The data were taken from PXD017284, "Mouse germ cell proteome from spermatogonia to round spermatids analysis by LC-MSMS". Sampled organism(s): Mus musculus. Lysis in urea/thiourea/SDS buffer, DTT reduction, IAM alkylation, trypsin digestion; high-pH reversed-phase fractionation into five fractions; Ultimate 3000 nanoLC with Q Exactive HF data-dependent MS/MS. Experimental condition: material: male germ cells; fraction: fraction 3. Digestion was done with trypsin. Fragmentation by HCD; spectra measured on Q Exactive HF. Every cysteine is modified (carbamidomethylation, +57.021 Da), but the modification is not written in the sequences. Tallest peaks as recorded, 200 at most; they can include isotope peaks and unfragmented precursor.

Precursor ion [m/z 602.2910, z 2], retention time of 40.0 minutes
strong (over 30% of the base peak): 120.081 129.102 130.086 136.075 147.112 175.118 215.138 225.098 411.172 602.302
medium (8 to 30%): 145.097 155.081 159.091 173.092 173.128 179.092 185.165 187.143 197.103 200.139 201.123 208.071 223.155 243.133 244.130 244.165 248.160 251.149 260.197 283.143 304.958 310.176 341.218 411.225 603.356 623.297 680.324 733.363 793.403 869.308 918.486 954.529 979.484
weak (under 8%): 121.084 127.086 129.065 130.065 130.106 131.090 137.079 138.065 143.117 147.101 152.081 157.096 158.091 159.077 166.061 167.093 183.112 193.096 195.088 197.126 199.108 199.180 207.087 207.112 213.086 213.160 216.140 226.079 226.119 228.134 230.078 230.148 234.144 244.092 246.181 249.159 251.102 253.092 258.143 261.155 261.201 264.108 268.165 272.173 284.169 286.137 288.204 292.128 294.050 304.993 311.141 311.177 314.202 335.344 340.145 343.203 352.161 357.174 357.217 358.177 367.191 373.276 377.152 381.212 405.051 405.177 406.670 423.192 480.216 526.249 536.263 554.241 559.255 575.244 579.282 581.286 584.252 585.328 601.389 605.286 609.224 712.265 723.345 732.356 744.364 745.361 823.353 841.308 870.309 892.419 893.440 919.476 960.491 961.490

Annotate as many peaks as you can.
mz,ion
129.102,y1-H2O
130.086,y1-NH3
130.106,y1-H2O M+1
131.090,y1-NH3 M+1
136.075,Y immonium
137.079,Y immonium M+1
147.112,y1
159.091,W immonium
197.103,a2
207.087,b2-H2O
225.098,b2
230.148,y2-H2O
248.160,y2
268.165,internal-LGP
411.172,b3
411.225,y3
526.249,y4
581.286,b5
605.286,y5-H2O
623.297,y5
680.324,y6
793.403,y7
979.484,y8

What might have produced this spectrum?
SHWLGPN[+0.9840]YTK - almost certain